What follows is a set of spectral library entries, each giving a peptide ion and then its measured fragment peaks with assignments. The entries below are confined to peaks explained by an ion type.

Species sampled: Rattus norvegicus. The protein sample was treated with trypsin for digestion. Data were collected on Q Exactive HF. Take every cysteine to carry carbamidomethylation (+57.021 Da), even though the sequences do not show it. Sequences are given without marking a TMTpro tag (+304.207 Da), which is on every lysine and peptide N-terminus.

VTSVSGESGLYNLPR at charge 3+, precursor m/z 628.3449
117.066 4 internal SG-CO
136.076 16 imm Y
145.061 11 internal SG
159.076 4 internal GE-CO
175.119 10 y(1)
187.071 15 internal GE
255.145 18 y(2)-NH3
256.093 8 internal SGE-H2O
258.145 4 internal SGL
272.172 38 y(2)
274.103 18 internal SGE
278.113 7 internal YN
305.214 6 cleaved tag
376.288 5 a(1)
385.256 13 y(3)
391.197 3 internal LYN
404.283 26 b(1)
482.272 3 y(4)-NH3
487.320 6 b(2)-H2O
499.299 36 y(4)
505.330 23 b(2)
564.367 6 a(3)
574.352 55 b(3)-H2O
592.362 88 b(3)
645.335 4 y(5)-NH3
662.362 100 y(5)
663.436 16 a(4)
673.420 26 b(4)-H2O
691.431 68 b(4)
760.452 23 b(5)-H2O
775.446 29 y(6)
778.463 49 b(5)
817.474 21 b(6)-H2O
832.467 83 y(7)
835.484 30 b(6)
901.489 3 y(8)-H2O
902.477 3 y(8)-NH3
919.499 92 y(8)
936.531 5 a(7)
946.515 5 b(7)-H2O
964.527 20 b(7)
1030.531 5 y(9)-H2O
1033.548 4 b(8)-H2O
1048.542 16 y(9)
1051.559 6 b(8)
1087.550 8 y(10)-H2O
1090.569 11 b(9)-H2O
1105.563 27 y(10)
1108.580 21 b(9)
1174.581 10 y(11)-H2O
1192.595 31 y(11)
1221.666 4 b(10)
Reliability: 99%

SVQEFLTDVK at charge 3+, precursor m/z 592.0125
120.081 73 imm F
189.087 2 internal TD-CO
197.128 2 internal LT-H2O
215.139 2 internal LT
217.082 5 internal TD
233.165 3 internal FL-CO
258.108 3 internal QE
261.160 2 internal FL
305.215 5 cleaved tag
392.246 9 b(1)
451.320 52 y(1)
463.320 2 a(2)
473.306 3 b(2)-H2O
491.315 24 b(2)
550.389 26 y(2)
619.374 36 b(3)
665.416 20 y(3)
720.422 9 a(4)
731.390 2 b(4)-NH3
748.416 100 b(4)
766.463 27 y(4)
861.537 3 y(5)-H2O
867.490 8 a(5)
878.461 2 b(5)-NH3
879.547 5 y(5)
895.484 38 b(5)
1008.565 3 b(6)
1109.618 2 b(7)
1224.645 2 b(8)
Reliability: 99%

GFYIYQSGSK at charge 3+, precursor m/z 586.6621
117.066 2 internal SG-CO
120.081 9 imm F
136.076 91 imm Y
145.061 2 internal SG
198.087 2 internal QS-H2O
216.098 2 internal QS
292.129 9 internal YQ
305.214 5 cleaved tag
362.236 5 b(1)
451.320 16 y(1)
481.309 5 a(2)
509.304 30 b(2)
520.341 2 y(2)-H2O
538.352 15 y(2)
577.363 3 y(3)-H2O
595.374 25 y(3)
644.373 19 a(3)
664.395 5 y(4)-H2O
672.368 100 b(3)
682.406 39 y(4)
757.457 15 a(4)
785.452 76 b(4)
792.453 6 y(5)-H2O
793.437 10 y(5)-NH3
810.464 6 y(5)
920.523 3 a(5)
948.515 12 b(5)
955.513 1 y(6)-H2O
973.528 2 y(6)
Reliability: 99%

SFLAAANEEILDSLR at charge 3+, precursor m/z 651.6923
120.081 37 imm F
175.119 23 y(1)
244.093 8 internal NE
305.215 16 cleaved tag
375.235 28 y(3)
392.247 13 b(1)
490.262 19 y(4)
539.315 46 b(2)
603.347 41 y(5)
624.405 7 a(3)
716.428 36 y(6)
723.437 100 b(4)
794.473 52 b(5)
827.461 7 y(7)-H2O
845.473 35 y(7)
865.510 16 b(6)
956.505 7 y(8)-H2O
974.516 19 y(8)
979.550 5 b(7)
1071.532 10 y(9)-NH3
1088.559 28 y(9)
1108.597 10 b(8)
1142.569 8 y(10)-NH3
1159.596 11 y(10)
1230.635 5 y(11)
Reliability: 99%

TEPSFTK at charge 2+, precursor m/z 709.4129
120.081 6 imm F
305.214 15 cleaved tag
406.262 11 b(1)
451.320 18 y(1)
507.310 6 a(2)
535.305 25 b(2)
552.367 11 y(2)
691.394 4 a(4)
699.436 7 y(3)
719.387 7 b(4)
786.468 4 y(4)
838.464 4 a(5)
866.458 7 b(5)
883.521 42 y(5)
967.506 7 b(6)
994.554 4 y(6)-H2O
1012.565 7 y(6)
1417.816 100 precursor
Reliability: 99%

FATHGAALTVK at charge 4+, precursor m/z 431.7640
110.071 30 imm H
120.081 1 imm F
195.088 2 internal HG
200.103 1 internal GAA
226.164 1 y(1)(2+)
266.125 2 internal HGA
305.214 7 cleaved tag
337.164 2 internal HGAA
434.293 1 y(1)-NH3
451.320 94 y(1)
452.283 4 b(1)
523.320 9 b(2)
550.388 20 y(2)
596.372 2 a(3)
606.357 8 b(3)-H2O
624.368 31 b(3)
651.436 1 y(3)
733.432 12 a(4)
743.416 8 b(4)-H2O
761.427 30 b(4)
790.453 3 a(5)
800.436 3 b(5)-H2O
818.448 94 b(5)
861.490 16 a(6)
871.474 3 b(6)-H2O
889.485 100 b(6)
932.528 7 a(7)
942.512 2 b(7)-H2O
960.522 92 b(7)
1073.606 6 b(8)
1156.643 16 b(9)-H2O
Reliability: 99%